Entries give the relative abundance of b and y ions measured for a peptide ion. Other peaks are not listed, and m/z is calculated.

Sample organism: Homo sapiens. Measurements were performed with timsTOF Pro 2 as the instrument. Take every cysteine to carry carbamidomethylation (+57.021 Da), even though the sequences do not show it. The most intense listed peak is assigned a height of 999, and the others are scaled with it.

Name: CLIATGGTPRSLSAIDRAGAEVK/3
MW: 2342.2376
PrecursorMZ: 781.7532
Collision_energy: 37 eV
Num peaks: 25
274.12 978 b2+
375.22 571 y3+
387.21 619 b3+
423.23 593 y8++
458.24 549 b4+
559.29 420 b5+
616.31 372 b6+
693.36 506 b14++
730.42 203 y7+
774.38 999 b8+
835.96 627 y16++
864.47 359 y17++
892.98 277 y18++
943.51 661 y19++
958.53 242 y9+
979.03 476 y20++
985.02 463 b20++
1029.57 290 y10+
1035.57 601 y21++
1049.54 281 b21++
1092.11 540 y22++
1099.07 757 b22++
1227.65 164 b12+
1314.68 221 b13+
1316.72 208 y13+

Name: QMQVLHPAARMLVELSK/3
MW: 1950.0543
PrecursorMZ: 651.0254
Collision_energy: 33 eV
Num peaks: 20
234.14 347 y2+
388.16 212 b3+
487.23 241 b4+
523.80 350 y9++
559.32 543 y10++
566.81 392 b10++
600.32 324 b5+
607.85 999 y11++
676.38 498 y12++
732.92 395 y13++
737.38 209 b6+
738.40 408 b13++
782.46 296 y14++
802.92 116 b14++
846.48 353 y15++
859.47 395 b15++
902.98 357 b16++
912.01 260 y16++
975.57 228 y8+
1214.69 324 y11+

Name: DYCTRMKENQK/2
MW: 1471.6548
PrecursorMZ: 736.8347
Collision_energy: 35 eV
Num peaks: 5
518.26 837 y4+
646.35 350 y5+
777.39 837 y6+
827.32 999 b6+
1084.46 724 b8+